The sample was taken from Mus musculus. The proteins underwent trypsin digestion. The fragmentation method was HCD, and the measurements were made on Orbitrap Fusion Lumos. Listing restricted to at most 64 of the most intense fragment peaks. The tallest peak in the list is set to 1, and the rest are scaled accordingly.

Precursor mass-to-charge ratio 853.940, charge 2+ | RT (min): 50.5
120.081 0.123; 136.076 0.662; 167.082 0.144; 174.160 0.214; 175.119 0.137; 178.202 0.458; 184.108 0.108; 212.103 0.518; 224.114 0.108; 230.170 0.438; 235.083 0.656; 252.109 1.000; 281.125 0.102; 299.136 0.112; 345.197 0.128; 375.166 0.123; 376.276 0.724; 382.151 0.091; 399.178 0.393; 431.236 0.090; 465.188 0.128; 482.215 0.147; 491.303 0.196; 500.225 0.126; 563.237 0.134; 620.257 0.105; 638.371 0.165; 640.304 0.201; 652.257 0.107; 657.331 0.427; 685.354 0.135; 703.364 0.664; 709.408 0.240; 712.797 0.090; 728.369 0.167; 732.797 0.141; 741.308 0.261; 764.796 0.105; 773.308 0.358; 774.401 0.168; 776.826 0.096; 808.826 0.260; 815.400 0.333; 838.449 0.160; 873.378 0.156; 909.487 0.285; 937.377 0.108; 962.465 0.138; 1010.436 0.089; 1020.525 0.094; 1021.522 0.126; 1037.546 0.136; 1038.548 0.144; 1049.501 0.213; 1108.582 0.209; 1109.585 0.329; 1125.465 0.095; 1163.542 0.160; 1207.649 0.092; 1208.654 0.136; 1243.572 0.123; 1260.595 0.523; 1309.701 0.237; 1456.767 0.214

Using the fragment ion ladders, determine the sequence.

With a charge of 2+, the precursor at m/z 853.940 amounts to 1705.865 Da as a neutral molecule.

y series (read from the C-terminus; start 19.018, water plus a proton):
y1 376.276: +357.258 = K(+229.16)
y2 491.303: +115.027 = D
y3 638.371: +147.068 = F
y4 709.408: +71.037 = A
y5 838.449: +129.041 = E
y6 909.487: +71.038 = A
y7 1037.546: +128.059 = Q
y8 1108.582: +71.036 = A
y9 1207.649: +99.067 = V
The gap from the last y ion to the whole peptide (MH+) is 499.22, which corresponds to a gap that this step does not resolve

The b series is read from the N-terminus and starts from a proton (1.007):
b2 252.109: +251.102 = perhaps H + N (order unknown)
b3 399.178: +147.069 = F
b4 500.225: +101.047 = T

So far the sequence reads [gap 251.102]FTVAQAEAFDK[TMT6plex], with masses in place of the unread parts.

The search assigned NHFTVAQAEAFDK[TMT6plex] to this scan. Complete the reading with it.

NH accounts for the 251.102 gap (calc. 251.102).
The peptide's calculated mass is 1705.863 Da.

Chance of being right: 0.99
Fragment assignments:
376.28 → y1
491.30 → y2
638.37 → y3
709.41 → y4
838.45 → y5
909.49 → y6
1037.55 → y7
1108.58 → y8
1207.65 → y9
252.11 → b2
399.18 → b3
500.23 → b4
1020.53 → y7-NH3
235.08 → b2-NH3
382.15 → b3-NH3
482.22 → b4-H2O
224.11 → a2
120.08 → Imm-F
230.17 → whole tag
1038.55 → y7 iso1
1208.65 → y9 iso1